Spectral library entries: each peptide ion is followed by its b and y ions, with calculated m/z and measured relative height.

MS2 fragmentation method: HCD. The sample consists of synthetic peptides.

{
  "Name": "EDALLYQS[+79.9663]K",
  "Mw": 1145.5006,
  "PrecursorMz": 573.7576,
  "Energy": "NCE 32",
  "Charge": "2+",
  "productMz": [147.113,245.077,314.111,316.114,429.198,605.233,718.317,831.401,902.438],
  "abundance": [0.88,0.90,0.32,0.96,0.22,0.99,1.00,0.29,0.17],
  "ion": ["y1","b2","y2","b3","b4","y4","y5","y6","y7"]
}

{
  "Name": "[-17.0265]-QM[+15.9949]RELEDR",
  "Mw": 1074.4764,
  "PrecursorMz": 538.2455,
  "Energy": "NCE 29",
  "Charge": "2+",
  "productMz": [175.119,259.075,290.146,409.212,415.176,419.188,532.273,544.218,657.302,661.315,786.345,901.372],
  "abundance": [0.93,0.05,1.00,0.08,0.03,0.14,0.20,0.07,0.06,0.12,0.47,0.38],
  "ion": ["y1","b2","y2","y6(2+)","b3","y3","y4","b4","b5","y5","b6","b7"]
}

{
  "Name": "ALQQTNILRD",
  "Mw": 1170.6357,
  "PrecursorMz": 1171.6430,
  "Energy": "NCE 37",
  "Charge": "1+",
  "productMz": [185.128,290.146,313.187,403.230,441.246,516.314,542.293,630.357,656.336,731.405,769.420,1038.605],
  "abundance": [0.63,0.33,1.00,0.35,0.45,0.31,0.47,0.27,0.33,0.27,0.51,0.47],
  "ion": ["b2","y2","b3","y3","b4","y4","b5","y5","b6","y6","b7","b9"]
}

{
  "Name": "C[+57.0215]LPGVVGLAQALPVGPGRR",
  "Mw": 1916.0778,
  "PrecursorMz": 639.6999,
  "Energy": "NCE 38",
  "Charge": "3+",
  "productMz": [175.119,274.122,369.722,461.783,485.294,525.812,542.316,561.331,617.873,646.383,695.917,738.437,745.452,773.962,822.489,922.558,1050.617,1121.654],
  "abundance": [0.20,0.20,0.05,0.02,0.01,0.02,0.02,0.09,0.03,0.29,0.29,0.11,0.09,0.30,1.00,0.03,0.02,0.03],
  "ion": ["y1","b2","y7(2+)","y9(2+)","y4","y10(2+)","y5","y11(2+)","y12(2+)","y13(2+)","y14(2+)","y7","y15(2+)","y16(2+)","y17(2+)","y9","y10","y11"]
}

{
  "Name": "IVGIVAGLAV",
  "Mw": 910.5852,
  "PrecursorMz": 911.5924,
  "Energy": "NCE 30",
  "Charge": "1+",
  "productMz": [118.086,189.123,213.160,270.181,302.207,383.265,430.266,482.334,529.334,553.371,610.392,723.476,794.513],
  "abundance": [0.01,0.09,0.24,1.00,0.03,0.66,0.06,0.17,0.07,0.20,0.57,0.19,0.08],
  "ion": ["y1","y2","b2","b3","y3","b4","y5","b5","y6","b6","b7","b8","b9"]
}

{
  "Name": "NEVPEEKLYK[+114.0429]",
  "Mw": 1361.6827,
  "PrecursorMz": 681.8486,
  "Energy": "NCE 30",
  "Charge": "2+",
  "productMz": [244.093,261.156,343.161,424.219,510.772,537.303,560.306,665.398,794.441,923.483,1020.536,1102.542,1119.604],
  "abundance": [1.00,0.09,0.50,0.09,0.26,0.04,0.05,0.05,0.06,0.04,0.91,0.01,0.07],
  "ion": ["b2","y1","b3","y2","y7(2+)","y3","y8(2+)","y4","y5","y6","y7","b9","y8"]
}

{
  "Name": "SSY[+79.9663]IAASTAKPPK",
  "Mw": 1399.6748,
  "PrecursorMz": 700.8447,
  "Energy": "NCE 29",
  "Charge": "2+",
  "productMz": [147.113,175.071,244.166,341.218,418.101,435.756,469.313,492.298,531.185,540.350,602.222,613.813,641.398,657.329,673.259,728.430,760.291,799.467,861.339,870.504,932.376,983.588,1060.471,1157.524,1226.618],
  "abundance": [0.02,0.03,0.10,1.00,0.52,0.01,0.11,0.01,0.27,0.08,0.19,0.15,0.15,0.11,0.11,0.41,0.04,0.46,0.01,0.63,0.04,0.24,0.05,0.03,0.05],
  "ion": ["y1","b2","y2","y3","b3","y9(2+)","y4","y10(2+)","b4","y5","b5","y11(2+)","y6","y12(2+)","b6","y7","b7","y8","b8","y9","b9","y10","b10","b11","y11"]
}

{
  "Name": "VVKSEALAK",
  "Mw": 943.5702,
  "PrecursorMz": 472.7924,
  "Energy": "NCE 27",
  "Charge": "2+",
  "productMz": [147.113,199.144,218.150,331.234,373.724,402.271,423.258,531.314,543.314,614.351,618.346,727.435,746.441,798.472,845.509],
  "abundance": [0.14,0.27,0.07,0.02,0.70,0.04,0.32,0.07,0.01,0.03,0.52,0.04,1.00,0.05,0.10],
  "ion": ["y1","b2","y2","y3","y7(2+)","y4","y8(2+)","y5","b5","b6","y6","b7","y7","b8","y8"]
}

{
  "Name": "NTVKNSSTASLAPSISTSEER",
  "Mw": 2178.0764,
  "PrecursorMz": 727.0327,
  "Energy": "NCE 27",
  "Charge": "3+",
  "productMz": [175.119,216.098,304.162,315.166,416.712,452.230,495.746,503.246,520.236,538.765,552.288,587.807,621.284,708.316,821.400,832.416,903.453,908.432,990.485,1005.485,1076.522,1103.569,1174.606,1276.638],
  "abundance": [0.03,0.04,0.02,0.02,0.01,0.04,0.13,0.37,0.03,0.06,0.03,0.03,0.04,0.14,0.07,0.02,0.01,0.08,0.09,1.00,0.15,0.04,0.09,0.02],
  "ion": ["y1","b2","y2","b3","b8(2+)","b9(2+)","b10(2+)","y9(2+)","y4","y10(2+)","b11(2+)","b12(2+)","y5","y6","y7","b8","b9","y8","b10","y9","y10","b11","b12","y12"]
}

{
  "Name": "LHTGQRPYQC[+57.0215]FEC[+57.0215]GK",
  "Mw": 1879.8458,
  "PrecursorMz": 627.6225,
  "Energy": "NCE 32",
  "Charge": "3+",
  "productMz": [147.113,204.134,251.150,352.198,364.165,493.208,541.281,594.744,621.296,640.276,672.795,736.824,759.351,765.335,800.307,815.859,867.877,884.388,928.365,1188.481],
  "abundance": [0.10,0.17,0.85,0.07,0.26,0.07,0.02,0.02,0.04,0.06,0.01,0.03,0.02,0.35,0.06,1.00,0.01,0.05,0.02,0.06],
  "ion": ["y1","y2","b2","b3","y3","y4","b9(2+)","y9(2+)","b10(2+)","y5","y10(2+)","y11(2+)","b12(2+)","y12(2+)","y6","y13(2+)","b14(2+)","y14(2+)","y7","y9"]
}

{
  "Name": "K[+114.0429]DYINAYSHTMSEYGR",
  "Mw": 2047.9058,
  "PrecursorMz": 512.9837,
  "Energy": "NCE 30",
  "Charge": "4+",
  "productMz": [175.119,198.106,232.140,358.172,395.204,410.203,410.845,490.716,510.233,521.235,524.246,534.232,611.278,615.764,634.320,651.283,708.304,742.319,748.362,764.846,819.400,843.367,980.425,1067.458,1230.521],
  "abundance": [0.05,0.02,0.11,0.29,0.27,0.01,0.01,0.27,0.02,1.00,0.10,0.32,0.25,0.41,0.22,0.39,0.59,0.25,0.11,0.02,0.03,0.37,0.10,0.15,0.03],
  "ion": ["y1","y3(2+)","y2","b2","y3","b6(2+)","y10(3+)","y8(2+)","y13(3+)","b3","y4","y9(2+)","y5","y10(2+)","b4","y11(2+)","y12(2+)","y6","b5","y13(2+)","b6","y7","y8","y9","y10"]
}

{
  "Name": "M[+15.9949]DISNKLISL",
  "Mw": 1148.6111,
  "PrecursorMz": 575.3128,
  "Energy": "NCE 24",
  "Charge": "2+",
  "productMz": [132.102,219.134,263.070,332.218,376.154,409.707,463.186,466.250,509.766,573.397,687.440,705.324,774.472,818.408,887.556,931.492,1002.583,1018.524],
  "abundance": [0.21,1.00,0.21,0.05,0.29,0.12,0.04,0.11,0.33,0.03,0.04,0.07,0.41,0.39,0.14,0.91,0.08,0.18],
  "ion": ["y1","y2","b2","y3","b3","b7(2+)","b4","b8(2+)","b9(2+)","y5","y6","b6","y7","b7","y8","b8","y9","b9"]
}

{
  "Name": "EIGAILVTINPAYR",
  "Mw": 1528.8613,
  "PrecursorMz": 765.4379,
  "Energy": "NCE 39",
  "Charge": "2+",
  "productMz": [175.119,243.134,300.155,338.182,371.193,409.219,467.261,484.277,506.272,597.361,620.315,733.399,834.447,933.515,1046.599,1159.683,1230.720,1287.742],
  "abundance": [0.36,0.28,0.49,0.08,0.63,0.02,0.02,0.20,0.43,0.03,0.31,0.27,0.91,0.94,1.00,0.33,0.05,0.24],
  "ion": ["y1","b2","b3","y2","b4","y3","y8(2+)","b5","y4","b6","y5","y6","y7","y8","y9","y10","y11","y12"]
}

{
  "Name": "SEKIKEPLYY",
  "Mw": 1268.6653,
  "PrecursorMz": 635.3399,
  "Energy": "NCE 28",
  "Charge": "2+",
  "productMz": [182.081,217.082,345.145,358.203,406.729,458.261,463.271,527.303,544.803,555.281,586.356,591.824,684.324,715.398,812.419,925.535,1053.598,1088.599],
  "abundance": [0.51,0.30,1.00,0.01,0.09,0.30,0.28,0.31,0.75,0.21,0.05,0.02,0.03,0.14,0.14,0.44,0.10,0.14],
  "ion": ["y1","b2","y2","b6(2+)","b7(2+)","b4","b8(2+)","y8(2+)","b9(2+)","y4","b5","y9(2+)","y5","b6","y6","b8","y8","b9"]
}